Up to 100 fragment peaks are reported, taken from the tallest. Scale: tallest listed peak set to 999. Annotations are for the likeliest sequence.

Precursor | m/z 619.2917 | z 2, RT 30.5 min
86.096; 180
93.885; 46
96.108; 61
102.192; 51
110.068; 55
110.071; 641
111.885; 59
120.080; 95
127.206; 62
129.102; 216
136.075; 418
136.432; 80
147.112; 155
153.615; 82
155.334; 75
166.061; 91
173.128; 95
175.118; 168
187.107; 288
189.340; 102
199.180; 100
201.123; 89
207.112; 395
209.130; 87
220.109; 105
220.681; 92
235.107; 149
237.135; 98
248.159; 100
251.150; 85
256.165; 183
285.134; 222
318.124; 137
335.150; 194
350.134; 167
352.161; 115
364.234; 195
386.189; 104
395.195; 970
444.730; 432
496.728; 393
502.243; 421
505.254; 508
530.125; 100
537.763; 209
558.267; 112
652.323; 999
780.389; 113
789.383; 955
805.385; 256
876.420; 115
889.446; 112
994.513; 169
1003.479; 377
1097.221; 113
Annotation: 175.118 y1 +R; 335.150 y2 +C(cam); 505.254 y4 +AV; 652.323 y5 +F; 789.383 y6 +H; 395.195 y6^2; 444.730 y7^2 +V; 1003.479 y8 +D; 502.243 y8^2; 537.763 y9^2 +A; 235.107 b2 +YA; 350.134 b3 +D; 318.124 y2-NH3; 207.112 a2; 237.135 int VH; 285.134 int HF; 352.161 int DVH; 110.071 imm H; 120.080 imm F; 136.075 imm Y
Matches:
1) YADVHFAVC(cam)R 99%
Modified residues: carbamidomethylation on C9
Calculated mass: 1236.5710 Da
Error: -1.7 ppm
Bonds covered: 8 of 9
Order not shown by the fragments: A7-V8

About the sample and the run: Source species: Prevotella intermedia ATCC 25611 = DSM 20706. Conditions of this sample: strain: ATCC 25611; medium: brain-heart infusion and tryptic soy broth with hemin, vitamin K and cysteine; time: 24 h growth. Proteins were subjected to digestion with trypsin. The experiment used Orbitrap Fusion Lumos as its mass spectrometer.